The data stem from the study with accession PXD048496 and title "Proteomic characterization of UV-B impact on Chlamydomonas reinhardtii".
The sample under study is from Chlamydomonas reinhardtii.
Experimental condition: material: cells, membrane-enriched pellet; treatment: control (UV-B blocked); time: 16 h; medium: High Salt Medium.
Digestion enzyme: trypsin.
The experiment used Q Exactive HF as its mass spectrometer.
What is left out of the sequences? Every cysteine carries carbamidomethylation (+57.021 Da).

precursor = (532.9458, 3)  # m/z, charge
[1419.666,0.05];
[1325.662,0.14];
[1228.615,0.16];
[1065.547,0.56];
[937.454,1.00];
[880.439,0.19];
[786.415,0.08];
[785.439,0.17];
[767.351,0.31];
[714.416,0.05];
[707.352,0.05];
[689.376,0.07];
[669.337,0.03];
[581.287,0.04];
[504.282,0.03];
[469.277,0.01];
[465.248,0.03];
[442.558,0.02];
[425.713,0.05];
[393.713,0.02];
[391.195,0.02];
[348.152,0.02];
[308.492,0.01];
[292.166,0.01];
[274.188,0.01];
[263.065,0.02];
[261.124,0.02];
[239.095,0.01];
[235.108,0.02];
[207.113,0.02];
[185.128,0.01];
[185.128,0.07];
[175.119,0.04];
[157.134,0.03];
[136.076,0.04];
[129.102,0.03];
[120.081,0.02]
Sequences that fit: {"LASPYKGIGECFVR": 0.99}
Elemental formula: C72H113N19O20S | Calculated mass: 1595.8130 Da | Intensity explained: 76% | Bond coverage: 10 of 13 | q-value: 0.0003 | Species: Chlamydomonas reinhardtii | Neutral mass: 1595.816 Da
Fragment ions:
m/z 937.454: y8
m/z 1065.547: y9
m/z 767.351: y6
m/z 880.439: y7
m/z 1228.615: y10
m/z 1325.662: y11
m/z 136.076: imm(Y)
m/z 581.287: y4
m/z 175.119: y1
m/z 157.134: a2
m/z 442.558: y11^3
m/z 120.081: imm(F)
m/z 261.124: int. PY
m/z 292.166: int. YK
m/z 185.128: b2
m/z 274.188: y2